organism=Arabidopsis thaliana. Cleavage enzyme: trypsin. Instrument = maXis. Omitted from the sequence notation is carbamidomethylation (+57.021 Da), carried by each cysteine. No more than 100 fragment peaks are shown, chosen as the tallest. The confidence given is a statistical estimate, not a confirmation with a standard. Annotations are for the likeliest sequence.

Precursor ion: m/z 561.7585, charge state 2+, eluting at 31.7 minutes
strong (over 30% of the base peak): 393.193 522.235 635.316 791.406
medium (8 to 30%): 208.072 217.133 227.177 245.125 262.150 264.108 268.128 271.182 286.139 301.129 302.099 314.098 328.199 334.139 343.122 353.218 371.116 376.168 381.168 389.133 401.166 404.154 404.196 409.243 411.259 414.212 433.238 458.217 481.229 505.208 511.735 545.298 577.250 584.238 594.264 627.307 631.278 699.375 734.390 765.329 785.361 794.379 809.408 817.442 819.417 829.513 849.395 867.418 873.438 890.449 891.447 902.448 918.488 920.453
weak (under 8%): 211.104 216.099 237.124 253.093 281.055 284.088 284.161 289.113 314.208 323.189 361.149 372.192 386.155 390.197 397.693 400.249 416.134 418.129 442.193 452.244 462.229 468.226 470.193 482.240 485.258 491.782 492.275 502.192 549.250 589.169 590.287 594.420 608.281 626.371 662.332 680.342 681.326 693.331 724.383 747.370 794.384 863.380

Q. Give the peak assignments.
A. 245.125 is y2-17 | 262.150 is y2 | 268.128 is internal EGV-18 | 286.139 is internal EGV | 314.098 is b3-18 | 371.116 is b4-18 | 376.168 is y3-17 | 389.133 is b4 | 393.193 is y3 | 470.193 is b5-18 | 505.208 is y4-17 | 522.235 is y4 | 635.316 is y5 | 734.390 is y6 | 791.406 is y7 | 902.448 is y8-18 | 920.453 is y8

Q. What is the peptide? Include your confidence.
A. DSEGVIEMSR
Probability: 0.99

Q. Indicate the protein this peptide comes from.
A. Protein ABC transporter 1, mitochondrial (ABC1, Q9SBB2), residues 498 to 507 (shared; other genes: 2).

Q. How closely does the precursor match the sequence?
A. Theoretical m/z 561.7584; mass error +0.1 ppm.